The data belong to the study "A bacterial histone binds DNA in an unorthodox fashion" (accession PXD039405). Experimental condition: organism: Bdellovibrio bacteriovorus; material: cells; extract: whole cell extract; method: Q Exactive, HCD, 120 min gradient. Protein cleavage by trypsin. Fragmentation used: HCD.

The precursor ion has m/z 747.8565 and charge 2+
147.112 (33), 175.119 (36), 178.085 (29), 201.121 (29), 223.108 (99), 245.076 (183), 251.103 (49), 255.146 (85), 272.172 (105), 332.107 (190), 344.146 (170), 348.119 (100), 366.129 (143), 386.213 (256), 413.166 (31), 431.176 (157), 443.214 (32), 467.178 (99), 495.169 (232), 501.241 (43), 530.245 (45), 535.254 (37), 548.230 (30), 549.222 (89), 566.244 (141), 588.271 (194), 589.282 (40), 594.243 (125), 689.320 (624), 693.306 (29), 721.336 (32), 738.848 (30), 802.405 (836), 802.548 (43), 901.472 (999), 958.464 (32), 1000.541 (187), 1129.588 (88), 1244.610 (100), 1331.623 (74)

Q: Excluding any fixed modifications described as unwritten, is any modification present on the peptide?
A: Nope.

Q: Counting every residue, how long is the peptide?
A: 13 residues.

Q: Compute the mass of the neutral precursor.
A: 1493.698 Da = 2 × (m/z − 1.00728).

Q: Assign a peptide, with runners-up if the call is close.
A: YSDEVVITSDNPR
Estimated probability: 99%

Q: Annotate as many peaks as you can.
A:
| m/z | ion |
|---|---|
| 901.472 | y8 |
| 802.405 | y7 |
| 689.320 | y6 |
| 386.213 | y3 |
| 495.169 | b4 |
| 588.271 | y5 |
| 332.107 | int(SDE) |
| 1000.541 | y9 |
| 245.076 | int(DE) |
| 344.146 | int(DEV) |
| 431.176 | int(SDEV) |
| 366.129 | b3 |
| 566.244 | a5 |
| 594.243 | b5 |
| 272.172 | y2 |
| 348.119 | b3-H2O |
| 1244.610 | y11 |
| 467.178 | a4 |
| 223.108 | a2 |
| 1129.588 | y10 |
| 255.146 | y2-NH3 |
| 1331.623 | y12 |
| 251.103 | b2 |
| 501.241 | y4 |
| 175.119 | y1 |
| 443.214 | int(DEVV) |
| 738.848 | precursor-H2O^2 |
| 693.306 | b6 |

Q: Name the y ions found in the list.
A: y1, y2, y3, y4, y5, y6, y7, y8, y9, y10, y11 and y12.